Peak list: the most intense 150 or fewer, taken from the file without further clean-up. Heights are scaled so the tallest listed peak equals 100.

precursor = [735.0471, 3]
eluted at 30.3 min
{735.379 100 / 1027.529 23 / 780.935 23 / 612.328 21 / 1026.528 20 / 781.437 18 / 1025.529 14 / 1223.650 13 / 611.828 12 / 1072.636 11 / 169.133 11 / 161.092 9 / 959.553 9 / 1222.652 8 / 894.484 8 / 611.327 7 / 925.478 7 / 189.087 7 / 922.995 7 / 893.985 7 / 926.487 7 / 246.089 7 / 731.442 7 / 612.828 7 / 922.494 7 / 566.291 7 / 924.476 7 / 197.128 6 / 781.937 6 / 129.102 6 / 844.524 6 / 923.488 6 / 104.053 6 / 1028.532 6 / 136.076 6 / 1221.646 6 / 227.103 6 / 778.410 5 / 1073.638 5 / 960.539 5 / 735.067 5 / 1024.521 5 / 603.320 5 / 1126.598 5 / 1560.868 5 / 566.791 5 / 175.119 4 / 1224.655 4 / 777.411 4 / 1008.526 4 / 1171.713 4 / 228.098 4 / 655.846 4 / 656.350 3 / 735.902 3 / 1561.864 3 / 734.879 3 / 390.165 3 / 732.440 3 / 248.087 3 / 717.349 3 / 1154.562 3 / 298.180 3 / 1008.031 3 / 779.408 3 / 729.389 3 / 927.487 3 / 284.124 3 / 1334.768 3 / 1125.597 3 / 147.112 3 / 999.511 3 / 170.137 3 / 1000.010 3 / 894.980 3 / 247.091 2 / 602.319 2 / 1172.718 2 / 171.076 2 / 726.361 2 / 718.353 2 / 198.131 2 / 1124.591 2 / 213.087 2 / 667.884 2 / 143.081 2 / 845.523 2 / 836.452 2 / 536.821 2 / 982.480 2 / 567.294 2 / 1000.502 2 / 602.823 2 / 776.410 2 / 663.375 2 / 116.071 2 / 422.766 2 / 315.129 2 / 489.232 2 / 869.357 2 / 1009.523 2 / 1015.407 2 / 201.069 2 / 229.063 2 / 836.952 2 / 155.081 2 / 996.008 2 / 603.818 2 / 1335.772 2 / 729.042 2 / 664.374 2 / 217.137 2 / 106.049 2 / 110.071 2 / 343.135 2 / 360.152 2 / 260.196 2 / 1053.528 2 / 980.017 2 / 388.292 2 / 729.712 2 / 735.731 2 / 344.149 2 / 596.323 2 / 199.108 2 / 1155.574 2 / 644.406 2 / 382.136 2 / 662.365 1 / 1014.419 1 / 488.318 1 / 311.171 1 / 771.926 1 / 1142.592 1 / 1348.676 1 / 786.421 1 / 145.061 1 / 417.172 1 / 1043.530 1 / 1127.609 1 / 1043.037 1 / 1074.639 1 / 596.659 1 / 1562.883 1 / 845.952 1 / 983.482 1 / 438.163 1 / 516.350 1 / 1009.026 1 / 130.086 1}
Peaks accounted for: 147.11 y1, 260.20 y2, 388.29 y3, 516.35 y4, 644.41 y5, 731.44 y6, 844.52 y7, 422.77 y7²⁺, 959.55 y8, 1072.64 y9, 536.82 y9²⁺, 1171.71 y10, 1334.77 y11, 667.88 y11²⁺, 1560.87 y13, 780.94 y13²⁺, 893.99 y15²⁺, 922.49 y16²⁺, 1008.03 y18²⁺, 189.09 b2, 360.15 b4, 417.17 b5, 869.36 b9, 129.10 y1-H2O, 130.09 y1-NH3, 771.93 y13-H2O²⁺, 836.45 y14-H2O²⁺, 999.51 y18-NH3²⁺, 1043.04 y19-NH3²⁺, 171.08 b2-H2O, 228.10 b3-H2O, 1014.42 b10-H2O, 1015.41 b10-NH3, 161.09 a2, 729.04 p-H2O³⁺, 284.12 internal GPE, 390.17 internal PEY, 489.23 internal PEYV, 602.32 internal PEYVL, 717.35 internal PEYVLD, 136.08 imm. Y, 718.35 internal PEYVLD iso1, 732.44 y6 iso1, 781.44 y13²⁺ iso1, 781.94 y13²⁺ iso2, 836.95 y14-H2O²⁺ iso1, 845.52 y7 iso1, 894.48 y15²⁺ iso1, 894.98 y15²⁺ iso2, 923.00 y16²⁺ iso1, 923.49 y16²⁺ iso2, 1000.01 y18-NH3²⁺ iso1, 1008.53 y18²⁺ iso1, 1009.03 y18²⁺ iso2, 1009.52 y18²⁺ iso3, 1043.53 y19-NH3²⁺ iso1, 1073.64 y9 iso1, 1074.64 y9 iso2, 1172.72 y10 iso1, 1335.77 y11 iso1, 1561.86 y13 iso1
Rank 1: TSGNGPEPEYVLDLSQQKLK
Match probability: 99%
Modified residues: none; Formula: C96H155N25O34; Theoretical neutral mass: 2202.1168 Da; Bond coverage: 15 of 19; Order not shown by the fragments: T1-S2, G3-N4, P6-E7, P8-E9

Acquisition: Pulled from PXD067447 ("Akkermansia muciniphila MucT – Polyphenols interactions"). Taxonomy: Akkermansia muciniphila ATCC BAA-835. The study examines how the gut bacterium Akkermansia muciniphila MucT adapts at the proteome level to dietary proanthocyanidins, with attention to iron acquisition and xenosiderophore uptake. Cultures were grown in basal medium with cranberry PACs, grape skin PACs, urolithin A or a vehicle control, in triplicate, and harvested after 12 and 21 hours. Conditions of this sample: strain: MucT (ATCC BAA-835); material: cells; medium: basal medium; treatment: vehicle control; time: 21 h. Proteins were cut into peptides with trypsin. The peptide ions were fragmented by HCD; the mass spectrometer was Orbitrap Exploris 480.